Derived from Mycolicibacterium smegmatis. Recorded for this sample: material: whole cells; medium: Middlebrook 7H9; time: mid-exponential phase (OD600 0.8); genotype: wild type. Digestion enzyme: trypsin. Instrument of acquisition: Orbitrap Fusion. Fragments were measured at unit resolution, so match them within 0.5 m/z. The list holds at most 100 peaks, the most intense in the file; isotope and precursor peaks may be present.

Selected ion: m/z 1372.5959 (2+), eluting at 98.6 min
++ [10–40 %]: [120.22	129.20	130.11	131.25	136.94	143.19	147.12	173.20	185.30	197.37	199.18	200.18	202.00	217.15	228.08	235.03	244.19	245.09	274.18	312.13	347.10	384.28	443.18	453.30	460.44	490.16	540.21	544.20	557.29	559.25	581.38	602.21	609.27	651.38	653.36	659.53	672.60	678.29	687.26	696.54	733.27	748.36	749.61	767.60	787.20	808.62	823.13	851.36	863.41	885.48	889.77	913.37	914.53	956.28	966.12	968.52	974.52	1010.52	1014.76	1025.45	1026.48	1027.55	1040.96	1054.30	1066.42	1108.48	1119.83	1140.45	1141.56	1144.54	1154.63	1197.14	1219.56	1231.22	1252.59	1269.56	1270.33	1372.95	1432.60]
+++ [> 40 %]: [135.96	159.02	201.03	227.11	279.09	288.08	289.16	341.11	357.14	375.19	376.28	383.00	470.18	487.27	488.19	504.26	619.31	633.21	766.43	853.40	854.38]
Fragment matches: 120.22 is Imm-F, 129.20 is y1-H2O, 135.96 is Imm-Y, 147.12 is y1, 159.02 is b2, 288.08 is b3, 357.14 is b4-H2O, 375.19 is b4, 376.28 is y4, 470.18 is b5-H2O, 488.19 is b5, 504.26 is y5, 619.31 is y6, 633.21 is b6-H2O, 651.38 is b6, 748.36 is b7-H2O or y7-H2O, 766.43 is y7 or b7, 853.40 is y8, 885.48 is a8, 913.37 is b8, 968.52 is y9, 1025.45 is y10, 1026.48 is y10 M+1, 1140.45 is b10, 1154.63 is y11, 1269.56 is y12, 1432.60 is y13
Assignment: SAESLYDFNLATYDEGDSFDQSAAK
Probability correct: 99%
Mods: none
Chemical formula: C119H170N28O47
Backbone bonds with an ion: 17 of 24
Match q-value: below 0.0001
Precursor neutral mass: 2743.177 Da
Residues whose order the peaks leave open: S1-A2, D7-F8, N9-L10, A11-T12, S18-F19, S22-A24